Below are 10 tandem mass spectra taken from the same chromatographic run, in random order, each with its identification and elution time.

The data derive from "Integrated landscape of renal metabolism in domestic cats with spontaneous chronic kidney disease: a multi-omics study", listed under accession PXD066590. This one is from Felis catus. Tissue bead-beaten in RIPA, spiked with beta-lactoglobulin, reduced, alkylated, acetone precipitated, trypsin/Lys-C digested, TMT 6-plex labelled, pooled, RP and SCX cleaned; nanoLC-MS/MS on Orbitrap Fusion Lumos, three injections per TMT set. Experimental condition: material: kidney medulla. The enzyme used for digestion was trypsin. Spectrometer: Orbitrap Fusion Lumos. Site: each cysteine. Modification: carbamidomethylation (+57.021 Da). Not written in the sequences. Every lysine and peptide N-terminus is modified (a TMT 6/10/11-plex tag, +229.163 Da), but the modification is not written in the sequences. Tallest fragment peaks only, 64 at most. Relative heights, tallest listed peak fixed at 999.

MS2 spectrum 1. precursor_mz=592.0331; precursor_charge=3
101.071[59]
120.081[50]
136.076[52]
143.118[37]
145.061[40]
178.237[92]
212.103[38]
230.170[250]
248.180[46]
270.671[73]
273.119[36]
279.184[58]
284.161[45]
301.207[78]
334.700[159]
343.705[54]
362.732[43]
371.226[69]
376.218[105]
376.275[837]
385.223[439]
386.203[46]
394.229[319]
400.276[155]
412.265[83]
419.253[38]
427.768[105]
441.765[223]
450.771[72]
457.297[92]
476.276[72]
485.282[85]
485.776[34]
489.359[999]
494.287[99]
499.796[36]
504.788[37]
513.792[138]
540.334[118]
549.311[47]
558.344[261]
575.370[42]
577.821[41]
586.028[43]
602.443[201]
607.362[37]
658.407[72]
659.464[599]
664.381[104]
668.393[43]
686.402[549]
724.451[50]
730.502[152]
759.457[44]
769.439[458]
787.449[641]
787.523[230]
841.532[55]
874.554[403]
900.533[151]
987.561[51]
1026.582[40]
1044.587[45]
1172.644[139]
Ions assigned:
376.28,y1 +K
489.36,y2 +L
602.44,y3 +L
659.46,y4 +G
730.50,y5 +A
787.52,y6 +G
874.55,y7 +S
301.21,b1 +A
400.28,b2 +V
457.30,b3 +G
558.34,b4 +T
686.40,b5 +Q
787.45,b6 +T
900.53,b7 +L
987.56,b8 +S
1044.59,b9 +G
1172.64,b11 +AG
540.33,b4-H2O
668.39,b5-H2O
769.44,b6-H2O
1026.58,b9-H2O
658.41,a5
759.46,a6
586.03,parent-H2O+++
145.06,internal SG
273.12,internal SGAG
386.20,internal VGTQ
101.07,imm. Q
230.17,cleaved tag
Best candidate: AVGTQTLSGAGLLK
ID confidence: near certain
Other contenders: n/a
Recorded at 108.0 min

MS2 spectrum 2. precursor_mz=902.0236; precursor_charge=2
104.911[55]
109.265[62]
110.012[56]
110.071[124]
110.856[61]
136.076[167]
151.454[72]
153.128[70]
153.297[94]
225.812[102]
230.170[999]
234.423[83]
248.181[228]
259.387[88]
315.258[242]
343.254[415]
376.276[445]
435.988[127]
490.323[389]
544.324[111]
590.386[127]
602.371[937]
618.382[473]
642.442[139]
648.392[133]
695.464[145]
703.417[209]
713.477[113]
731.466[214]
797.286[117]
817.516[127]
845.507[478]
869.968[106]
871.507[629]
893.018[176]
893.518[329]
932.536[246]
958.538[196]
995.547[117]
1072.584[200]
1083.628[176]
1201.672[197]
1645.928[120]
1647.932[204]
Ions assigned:
376.28,y1 +K
602.37,y3 +PE
703.42,y4 +T
871.51,y6 +PA
958.54,y7 +S
1072.58,y8 +N
343.25,b1 +L
490.32,b2 +F
618.38,b3 +Q
731.47,b4 +L
845.51,b5 +N
932.54,b6 +S
1201.67,b9 +PAT
315.26,a1
590.39,a3
817.52,a5
893.02,parent-H2O++
893.52,parent-NH3++
230.17,cleaved tag
Best candidate: LFQLNSPATPEK
ID confidence: near certain
Other contenders: n/a
Recorded at 114.7 min

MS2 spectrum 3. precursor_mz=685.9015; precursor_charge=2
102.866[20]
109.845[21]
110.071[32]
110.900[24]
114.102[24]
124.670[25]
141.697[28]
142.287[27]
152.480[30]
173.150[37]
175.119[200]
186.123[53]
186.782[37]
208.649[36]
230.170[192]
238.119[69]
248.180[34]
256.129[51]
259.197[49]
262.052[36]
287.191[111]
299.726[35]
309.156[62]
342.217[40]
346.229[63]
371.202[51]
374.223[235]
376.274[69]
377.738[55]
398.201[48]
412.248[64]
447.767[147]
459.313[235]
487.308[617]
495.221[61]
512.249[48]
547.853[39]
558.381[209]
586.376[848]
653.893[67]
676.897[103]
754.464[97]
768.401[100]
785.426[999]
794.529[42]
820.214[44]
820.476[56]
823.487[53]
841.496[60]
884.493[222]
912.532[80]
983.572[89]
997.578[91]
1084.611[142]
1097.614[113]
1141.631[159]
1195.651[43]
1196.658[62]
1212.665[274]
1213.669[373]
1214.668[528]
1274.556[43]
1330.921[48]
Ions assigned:
175.12,y1 +R
785.43,y8
884.49,y9 +V
997.58,y10 +L
1084.61,y11 +S
287.19,b1 +G
374.22,b2 +S
487.31,b3 +L
586.38,b4 +V
754.46,b6 +PA
841.50,b7 +S
912.53,b8 +A
983.57,b9 +A
1097.61,b10 +N
371.20,y3-NH3
768.40,y8-NH3
823.49,b7-H2O
259.20,a1
346.23,a2
459.31,a3
558.38,a4
676.90,parent-H2O++
238.12,internal PAS-H2O
256.13,internal PAS
398.20,internal PASAA
512.25,internal PASAAN
230.17,cleaved tag
Best candidate: GSLVPASAANVR
ID confidence: near certain
Other contenders: n/a
Recorded at 41.1 min

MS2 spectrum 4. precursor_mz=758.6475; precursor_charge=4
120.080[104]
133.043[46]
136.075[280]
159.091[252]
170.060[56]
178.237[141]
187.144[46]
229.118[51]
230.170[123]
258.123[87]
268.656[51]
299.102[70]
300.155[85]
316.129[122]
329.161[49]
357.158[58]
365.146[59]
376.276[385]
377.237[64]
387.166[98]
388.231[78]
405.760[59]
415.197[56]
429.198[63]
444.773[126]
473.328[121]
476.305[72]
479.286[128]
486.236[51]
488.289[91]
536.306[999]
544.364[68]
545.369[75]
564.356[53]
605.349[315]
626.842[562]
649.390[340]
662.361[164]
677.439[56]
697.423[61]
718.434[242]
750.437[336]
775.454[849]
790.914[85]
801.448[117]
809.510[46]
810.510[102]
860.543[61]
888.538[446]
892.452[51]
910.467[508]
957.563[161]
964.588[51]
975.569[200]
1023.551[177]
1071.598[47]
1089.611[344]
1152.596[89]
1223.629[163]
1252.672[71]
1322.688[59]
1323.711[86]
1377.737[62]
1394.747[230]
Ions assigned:
376.28,y1 +K
536.31,y2 +C
268.66,y2++
649.39,y3 +L
750.44,y4 +T
910.47,y5 +C
1023.55,y6 +I
1152.60,y7 +E
1223.63,y8 +A
1322.69,y9 +V
377.24,b1 +F
476.31,b2 +V
605.35,b3 +E
718.43,b4 +L
775.45,b5 +G
888.54,b6 +L
975.57,b7 +S
1089.61,b8 +N
1252.67,b9 +Y
1323.71,b10 +A
1394.75,b11 +A
892.45,y5-H2O
957.56,b7-H2O
1071.60,b8-H2O
860.54,a6
229.12,internal VE
258.12,internal AW
300.16,internal ELG
316.13,internal WE
329.16,internal AAW
365.15,internal SNY
387.17,internal AWE
415.20,internal WEV
429.20,internal EVAE
486.24,internal AWEV
120.08,imm. F
133.04,imm. C(cam)
136.08,imm. Y
159.09,imm. W
230.17,cleaved tag
Best candidate: FVELGLSNYAAWEVAEICTLCK
ID confidence: near certain
Other contenders: n/a
Recorded at 160.7 min

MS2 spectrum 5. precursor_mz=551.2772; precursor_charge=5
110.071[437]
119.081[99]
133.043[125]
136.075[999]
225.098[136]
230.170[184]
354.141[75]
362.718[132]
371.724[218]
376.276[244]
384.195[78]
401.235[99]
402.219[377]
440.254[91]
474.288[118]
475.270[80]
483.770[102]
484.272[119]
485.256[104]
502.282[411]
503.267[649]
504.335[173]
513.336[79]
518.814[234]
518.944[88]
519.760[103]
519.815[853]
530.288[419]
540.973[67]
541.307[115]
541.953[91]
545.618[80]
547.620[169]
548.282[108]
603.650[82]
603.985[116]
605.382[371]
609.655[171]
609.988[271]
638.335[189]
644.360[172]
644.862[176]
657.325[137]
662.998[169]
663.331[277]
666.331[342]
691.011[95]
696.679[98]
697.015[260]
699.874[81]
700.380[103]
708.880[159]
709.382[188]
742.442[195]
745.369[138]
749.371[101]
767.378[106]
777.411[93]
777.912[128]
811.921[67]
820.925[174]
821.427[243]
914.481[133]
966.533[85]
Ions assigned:
376.28,y1 +K
504.34,y2 +Q
605.38,y3 +T
742.44,y4 +H
371.72,y4++
440.25,y5++ +H
966.53,y6 +S
483.77,y6++
644.36,y9++ +ALH
708.88,y10++ +E
777.41,y11++ +H
820.93,y12++ +S
547.62,y12+++
609.66,y14+++ +SV
663.00,y15+++ +C
696.68,y16+++ +T
401.24,b2 +GN
502.28,b3 +T
362.72,y4-H2O++
699.87,y10-H2O++
811.92,y12-H2O++
484.27,b3-H2O
485.26,b3-NH3
749.37,b5-NH3
474.29,a3
225.10,internal SH
354.14,internal SHE
110.07,imm. H
133.04,imm. C(cam)
136.08,imm. Y
230.17,cleaved tag
609.99,y14+++ 13C
644.86,y9++ 13C
663.33,y15+++ 13C
700.38,y10-H2O++ 13C
709.38,y10++ 13C
777.91,y11++ 13C
821.43,y12++ 13C
Best candidate: GNTYTCSVSHEALHSHHTQK
ID confidence: near certain
Other contenders: n/a
Recorded at 21.4 min

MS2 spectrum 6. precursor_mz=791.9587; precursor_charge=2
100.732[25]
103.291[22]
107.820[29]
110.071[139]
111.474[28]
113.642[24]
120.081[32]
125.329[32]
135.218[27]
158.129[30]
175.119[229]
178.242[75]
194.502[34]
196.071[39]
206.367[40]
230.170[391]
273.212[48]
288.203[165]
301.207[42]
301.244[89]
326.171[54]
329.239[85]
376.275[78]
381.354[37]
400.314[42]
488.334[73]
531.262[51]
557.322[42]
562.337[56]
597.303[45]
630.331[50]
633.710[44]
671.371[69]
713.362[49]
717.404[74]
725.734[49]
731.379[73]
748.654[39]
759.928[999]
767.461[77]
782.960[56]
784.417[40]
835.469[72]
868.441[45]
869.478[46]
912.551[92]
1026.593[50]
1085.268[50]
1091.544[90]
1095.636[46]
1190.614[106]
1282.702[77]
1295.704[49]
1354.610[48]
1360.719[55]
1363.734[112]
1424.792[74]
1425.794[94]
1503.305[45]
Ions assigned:
175.12,y1 +R
288.20,y2 +L
912.55,y8
1026.59,y9 +N
1282.70,y11 +QQ
301.21,b1 +A
557.32,b3 +QQ
671.37,b4 +N
869.48,b6 +PT
1095.64,b8 +LL
1295.70,b10 +AE
273.21,a1
782.96,parent-H2O++
230.17,cleaved tag
Best candidate: AQQNPTLLAELR
ID confidence: near certain
Other contenders: n/a
Recorded at 83.9 min

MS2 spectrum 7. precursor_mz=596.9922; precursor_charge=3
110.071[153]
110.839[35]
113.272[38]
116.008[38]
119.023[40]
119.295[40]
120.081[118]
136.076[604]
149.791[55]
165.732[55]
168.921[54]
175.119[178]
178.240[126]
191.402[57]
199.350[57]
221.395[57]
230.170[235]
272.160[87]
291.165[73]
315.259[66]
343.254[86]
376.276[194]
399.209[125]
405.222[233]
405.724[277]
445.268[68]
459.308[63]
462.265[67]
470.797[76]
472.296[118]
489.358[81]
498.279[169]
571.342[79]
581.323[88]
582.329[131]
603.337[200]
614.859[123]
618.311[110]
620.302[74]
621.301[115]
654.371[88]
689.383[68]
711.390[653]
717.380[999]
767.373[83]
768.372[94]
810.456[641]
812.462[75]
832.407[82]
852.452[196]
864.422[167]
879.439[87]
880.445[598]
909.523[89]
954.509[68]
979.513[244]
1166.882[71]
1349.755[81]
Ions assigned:
175.12,y1 +R
399.21,y3 +SH
498.28,y4 +V
654.37,y6 +GV
711.39,y7 +G
810.46,y8 +V
909.52,y9 +V
343.25,b1 +L
472.30,b2 +E
603.34,b3 +M
717.38,b4 +N
880.45,b5 +Y
979.51,b6 +V
315.26,a1
689.38,a4
852.45,a5
110.07,imm. H
136.08,imm. Y
230.17,cleaved tag
Best candidate: LEMNYVVGGVVSHR
ID confidence: near certain
Other contenders: n/a
Recorded at 95.8 min

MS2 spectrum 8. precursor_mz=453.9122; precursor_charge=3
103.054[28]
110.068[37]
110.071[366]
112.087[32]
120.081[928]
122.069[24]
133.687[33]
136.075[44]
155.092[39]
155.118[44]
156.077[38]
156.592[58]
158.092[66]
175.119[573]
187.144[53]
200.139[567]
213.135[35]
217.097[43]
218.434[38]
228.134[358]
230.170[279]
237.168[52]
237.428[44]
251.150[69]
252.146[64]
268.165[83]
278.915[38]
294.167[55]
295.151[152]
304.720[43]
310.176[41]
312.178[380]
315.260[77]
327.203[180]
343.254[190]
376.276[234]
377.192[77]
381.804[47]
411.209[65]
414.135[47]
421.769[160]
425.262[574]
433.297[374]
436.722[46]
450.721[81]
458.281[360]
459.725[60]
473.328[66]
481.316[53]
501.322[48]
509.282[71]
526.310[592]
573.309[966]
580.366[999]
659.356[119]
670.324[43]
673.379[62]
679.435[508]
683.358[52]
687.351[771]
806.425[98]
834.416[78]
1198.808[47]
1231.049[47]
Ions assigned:
175.12,y1 +R
312.18,y2 +H
156.59,y2++
425.26,y3 +I
213.14,y3++
526.31,y4 +T
673.38,y5 +F
343.25,b1 +L
458.28,b2 +D
573.31,b3 +D
687.35,b4 +N
834.42,b5 +F
158.09,y1-NH3
294.17,y2-H2O
295.15,y2-NH3
509.28,y4-NH3
670.32,b4-NH3
315.26,a1
659.36,a4
806.43,a5
251.15,internal IH
110.07,imm. H
112.09,imm. R-NH3
120.08,imm. F
230.17,cleaved tag
Best candidate: LDDNFTIHR
ID confidence: near certain
Other contenders: n/a
Recorded at 47.1 min

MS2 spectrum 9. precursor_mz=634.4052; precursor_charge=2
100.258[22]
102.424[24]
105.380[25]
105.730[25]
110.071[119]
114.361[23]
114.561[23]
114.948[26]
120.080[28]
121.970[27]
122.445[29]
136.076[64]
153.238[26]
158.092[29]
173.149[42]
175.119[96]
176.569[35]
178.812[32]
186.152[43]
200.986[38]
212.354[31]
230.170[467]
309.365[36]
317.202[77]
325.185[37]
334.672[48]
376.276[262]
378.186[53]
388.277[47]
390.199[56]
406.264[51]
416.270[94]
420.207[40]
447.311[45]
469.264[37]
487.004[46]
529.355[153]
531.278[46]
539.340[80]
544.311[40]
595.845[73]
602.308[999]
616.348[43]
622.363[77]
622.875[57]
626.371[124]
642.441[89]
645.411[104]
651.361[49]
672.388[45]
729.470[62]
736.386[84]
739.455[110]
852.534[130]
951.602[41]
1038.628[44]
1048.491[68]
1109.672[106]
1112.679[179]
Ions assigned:
376.28,y1 +K
539.34,y2 +Y
626.37,y3 +S
739.46,y4 +L
852.53,y5 +L
951.60,y6 +V
317.20,b1 +S
416.27,b2 +V
529.36,b3 +L
642.44,b4 +L
729.47,b5 +S
388.28,a2
136.08,imm. Y
230.17,cleaved tag
Best candidate: SVLLSYK
ID confidence: near certain
Other contenders: n/a
Recorded at 85.1 min

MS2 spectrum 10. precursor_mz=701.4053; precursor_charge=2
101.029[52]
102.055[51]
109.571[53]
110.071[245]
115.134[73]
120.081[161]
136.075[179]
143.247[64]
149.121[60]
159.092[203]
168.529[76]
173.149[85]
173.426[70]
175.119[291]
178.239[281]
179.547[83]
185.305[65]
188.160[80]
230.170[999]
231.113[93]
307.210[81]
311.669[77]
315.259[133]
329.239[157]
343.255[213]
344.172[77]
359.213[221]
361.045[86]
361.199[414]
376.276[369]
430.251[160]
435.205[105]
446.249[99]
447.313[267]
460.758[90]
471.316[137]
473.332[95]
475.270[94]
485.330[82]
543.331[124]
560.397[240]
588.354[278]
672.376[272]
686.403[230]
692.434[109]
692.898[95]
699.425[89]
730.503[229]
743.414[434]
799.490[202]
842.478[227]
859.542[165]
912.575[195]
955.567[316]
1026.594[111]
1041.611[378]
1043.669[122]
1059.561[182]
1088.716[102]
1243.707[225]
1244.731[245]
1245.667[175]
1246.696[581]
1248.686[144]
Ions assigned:
175.12,y1 +R
361.20,y2 +W
1059.56,y8
343.26,b1 +L
471.32,b2 +Q
686.40,b4 +QS
799.49,b5 +L
912.58,b6 +I
1041.61,b7 +E
344.17,y2-NH3
315.26,a1
692.90,parent-NH3++
102.06,imm. E
159.09,imm. W
230.17,cleaved tag
Best candidate: LQQSLIEWR
ID confidence: near certain
Other contenders: n/a
Recorded at 115.8 min